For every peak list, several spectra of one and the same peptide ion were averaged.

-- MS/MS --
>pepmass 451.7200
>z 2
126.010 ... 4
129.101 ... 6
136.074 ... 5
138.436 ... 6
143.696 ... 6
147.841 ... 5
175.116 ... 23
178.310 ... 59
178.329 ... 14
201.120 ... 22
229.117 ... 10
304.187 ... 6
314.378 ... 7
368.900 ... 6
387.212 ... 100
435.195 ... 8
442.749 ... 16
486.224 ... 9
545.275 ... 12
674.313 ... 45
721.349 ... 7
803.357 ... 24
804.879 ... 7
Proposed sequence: VEEQNQR - 99%
PTMs: none
Calculated monoisotopic mass: 901.4254 Da
Cleavages seen: 5 of 6
Source protein: Bifunctional uridylyltransferase/uridylyl-removing enzyme (glnD, P27249)
Labelled peaks: {"y5": 674.31, "y6": 803.36, "y1": 175.12, "a2": 201.12, "y4": 545.28, "b2": 229.12, "b4": 486.22}

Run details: Biological source: Escherichia coli. The peptide ions were fragmented by HCD.